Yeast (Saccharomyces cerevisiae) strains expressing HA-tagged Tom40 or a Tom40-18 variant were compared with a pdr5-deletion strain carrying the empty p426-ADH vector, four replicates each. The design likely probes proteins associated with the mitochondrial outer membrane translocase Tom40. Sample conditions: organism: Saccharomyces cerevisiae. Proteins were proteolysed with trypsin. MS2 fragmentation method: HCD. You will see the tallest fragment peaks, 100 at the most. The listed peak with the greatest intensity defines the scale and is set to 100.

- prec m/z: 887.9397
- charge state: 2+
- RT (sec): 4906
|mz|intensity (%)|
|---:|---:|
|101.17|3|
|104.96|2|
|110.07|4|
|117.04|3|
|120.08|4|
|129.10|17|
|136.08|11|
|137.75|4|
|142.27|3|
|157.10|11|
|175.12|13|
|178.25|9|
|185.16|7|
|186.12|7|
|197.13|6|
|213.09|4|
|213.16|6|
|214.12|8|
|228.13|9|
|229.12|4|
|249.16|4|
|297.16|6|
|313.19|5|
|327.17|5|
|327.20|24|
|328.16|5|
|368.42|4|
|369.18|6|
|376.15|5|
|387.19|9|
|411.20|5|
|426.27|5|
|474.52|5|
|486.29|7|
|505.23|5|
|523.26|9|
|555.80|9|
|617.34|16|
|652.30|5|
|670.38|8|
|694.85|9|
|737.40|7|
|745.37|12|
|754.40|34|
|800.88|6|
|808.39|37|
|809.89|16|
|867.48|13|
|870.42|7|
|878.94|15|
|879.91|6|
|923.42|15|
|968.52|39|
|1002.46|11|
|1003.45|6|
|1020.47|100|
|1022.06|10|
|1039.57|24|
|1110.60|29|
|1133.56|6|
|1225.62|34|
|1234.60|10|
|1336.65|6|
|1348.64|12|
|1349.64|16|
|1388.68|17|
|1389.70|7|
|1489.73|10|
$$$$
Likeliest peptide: GVETYDAATLHNSLQR
Match confidence: 0.99
PTMs: none; Error: +0.2 ppm; Intensity explained: 45%
Ion assignments:
175.12 y1
617.34 y5
754.40 y6
867.48 y7
968.52 y8
1039.57 y9
1110.60 y10
555.80 y10²⁺
1225.62 y11
1388.68 y12
694.85 y12²⁺
1489.73 y13
745.37 y13²⁺
809.89 y14²⁺
157.10 b2
387.19 b4
800.88 b15²⁺
369.18 b4-H2O
129.10 a2
878.94 p-H2O²⁺
229.12 int(VE)
110.07 H immonium
136.08 Y immonium